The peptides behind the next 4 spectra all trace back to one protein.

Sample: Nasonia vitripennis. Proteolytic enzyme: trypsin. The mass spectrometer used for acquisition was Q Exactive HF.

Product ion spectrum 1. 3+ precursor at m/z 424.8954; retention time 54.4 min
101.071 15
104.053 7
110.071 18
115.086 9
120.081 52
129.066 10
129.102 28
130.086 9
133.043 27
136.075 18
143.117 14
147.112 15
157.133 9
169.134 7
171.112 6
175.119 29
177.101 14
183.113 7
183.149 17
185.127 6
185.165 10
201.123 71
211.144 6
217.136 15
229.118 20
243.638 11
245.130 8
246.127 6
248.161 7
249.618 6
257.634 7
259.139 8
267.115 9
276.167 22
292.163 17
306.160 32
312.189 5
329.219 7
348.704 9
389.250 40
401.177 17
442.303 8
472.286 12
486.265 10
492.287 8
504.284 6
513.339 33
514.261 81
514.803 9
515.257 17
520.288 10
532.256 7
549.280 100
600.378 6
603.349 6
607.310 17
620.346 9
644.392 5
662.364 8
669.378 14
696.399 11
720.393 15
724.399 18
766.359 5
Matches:
  DERLPIC(+57.02)LTR | firm
Peak assignments: 133.043 -> C(cam) immonium, 175.119 -> y(1), 257.634 -> b(4)++, 259.139 -> y(2)-NH3, 276.167 -> y(2), 306.160 -> b(5)++, 389.250 -> y(3), 401.177 -> b(3), 486.265 -> a(4), 514.261 -> b(4), 514.803 -> y(8)++, 532.256 -> y(4)-NH3, 549.280 -> y(4), 662.364 -> y(5), 696.399 -> a(6), 724.399 -> b(6)

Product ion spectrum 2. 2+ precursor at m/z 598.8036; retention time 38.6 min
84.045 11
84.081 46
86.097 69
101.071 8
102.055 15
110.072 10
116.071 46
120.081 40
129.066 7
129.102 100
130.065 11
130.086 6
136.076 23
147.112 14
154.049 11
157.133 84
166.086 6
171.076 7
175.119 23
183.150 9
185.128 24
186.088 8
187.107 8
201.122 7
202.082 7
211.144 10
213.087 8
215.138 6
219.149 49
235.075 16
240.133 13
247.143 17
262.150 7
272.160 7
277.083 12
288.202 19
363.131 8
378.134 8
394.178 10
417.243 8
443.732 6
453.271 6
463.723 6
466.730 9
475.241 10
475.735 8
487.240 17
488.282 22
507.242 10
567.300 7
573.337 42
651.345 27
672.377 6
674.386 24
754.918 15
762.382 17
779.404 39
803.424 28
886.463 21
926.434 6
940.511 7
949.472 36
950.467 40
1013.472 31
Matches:
  FVM(+15.99)ETPTISR | firm
Peak assignments: 84.045 -> E-H2O immonium, 86.097 -> L/I immonium, 102.055 -> E immonium, 120.081 -> F immonium, 175.119 -> y(1), 219.149 -> a(2), 247.143 -> b(2), 262.150 -> y(2), 378.134 -> int. M(+15.99)ET, 394.178 -> b(3), 443.732 -> y(8)-CH4SO++, 466.730 -> y(8)-H2O++, 475.735 -> y(8)++, 573.337 -> y(5), 674.386 -> y(6), 803.424 -> y(7), 886.463 -> y(8)-CH4SO, 950.467 -> y(8)
Likely interfering peptide: AISM(+15.99)QYAELR [z=2] - 185.128 -> b(2), 272.160 -> b(3), 288.202 -> y(2), 417.243 -> y(3), 488.282 -> y(4), 651.345 -> y(5), 779.404 -> y(6), 926.434 -> y(7), 1013.472 -> y(8)

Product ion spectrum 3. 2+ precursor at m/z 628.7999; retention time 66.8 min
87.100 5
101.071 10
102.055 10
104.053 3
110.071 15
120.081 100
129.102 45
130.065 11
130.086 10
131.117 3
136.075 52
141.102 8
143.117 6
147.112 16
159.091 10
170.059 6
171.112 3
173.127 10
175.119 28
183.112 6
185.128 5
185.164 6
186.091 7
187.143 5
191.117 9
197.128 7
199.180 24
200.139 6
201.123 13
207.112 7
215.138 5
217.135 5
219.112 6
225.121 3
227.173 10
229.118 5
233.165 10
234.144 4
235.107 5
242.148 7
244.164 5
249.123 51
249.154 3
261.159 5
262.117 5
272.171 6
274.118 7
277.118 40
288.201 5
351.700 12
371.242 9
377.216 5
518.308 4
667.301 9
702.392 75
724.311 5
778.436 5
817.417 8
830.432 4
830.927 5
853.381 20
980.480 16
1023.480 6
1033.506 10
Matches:
  FEYDPSFPVR | firm
Peak assignments: 102.055 -> E immonium, 120.081 -> F immonium, 136.075 -> Y immonium, 175.119 -> y(1), 197.128 -> int. PV, 207.112 -> int. SF-CO, 235.107 -> int. SF, 249.123 -> a(2), 277.118 -> b(2), 351.700 -> y(6)++, 371.242 -> y(3), 518.308 -> y(4), 702.392 -> y(6), 817.417 -> y(7), 980.480 -> y(8)

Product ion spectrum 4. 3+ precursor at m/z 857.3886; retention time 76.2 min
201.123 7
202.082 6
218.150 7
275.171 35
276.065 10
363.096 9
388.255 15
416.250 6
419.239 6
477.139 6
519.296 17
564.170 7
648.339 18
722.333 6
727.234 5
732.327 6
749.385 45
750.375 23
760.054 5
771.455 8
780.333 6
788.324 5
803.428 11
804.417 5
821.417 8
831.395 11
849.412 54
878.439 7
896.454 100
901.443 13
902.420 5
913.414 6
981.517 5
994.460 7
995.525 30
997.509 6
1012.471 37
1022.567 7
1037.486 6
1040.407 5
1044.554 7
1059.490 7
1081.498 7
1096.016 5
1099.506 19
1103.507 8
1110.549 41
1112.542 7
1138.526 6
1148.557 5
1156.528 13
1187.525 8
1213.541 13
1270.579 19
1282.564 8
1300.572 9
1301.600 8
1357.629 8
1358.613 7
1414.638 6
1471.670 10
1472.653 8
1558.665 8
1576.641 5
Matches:
  GPLHTDEVYSGGSC(+57.02)DVFTEMIGAK | firm
Peak assignments: 201.123 -> y(2)-NH3, 202.082 -> int. SGG, 218.150 -> y(2), 275.171 -> y(3), 276.065 -> int. C(+57.02)D, 363.096 -> int. SC(+57.02)D, 388.255 -> y(4), 519.296 -> y(5), 648.339 -> y(6), 732.327 -> b(7)-H2O, 749.385 -> y(7), 788.324 -> b(15)++, 821.417 -> a(8), 831.395 -> b(8)-H2O, 849.412 -> b(8), 878.439 -> y(8)-H2O, 896.454 -> y(8), 994.460 -> b(9)-H2O, 995.525 -> y(9), 1012.471 -> b(9), 1081.498 -> b(10)-H2O, 1099.506 -> b(10), 1110.549 -> y(10), 1138.526 -> b(11)-H2O, 1156.528 -> b(11), 1213.541 -> b(12), 1270.579 -> y(11), 1282.564 -> b(13)-H2O, 1300.572 -> b(13), 1414.638 -> y(13), 1471.670 -> y(14)

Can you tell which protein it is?
Cytosolic purine 5'-nucleotidase (100121482, A0A7M7M201).

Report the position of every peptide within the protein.
FEYDPSFPVR (155-164), DERLPICLTR (296-305), GPLHTDEVYSGGSCDVFTEMIGAK (387-410), FVMETPTISR (564-573).

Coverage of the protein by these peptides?
They cover 54 of 658 residues (8%).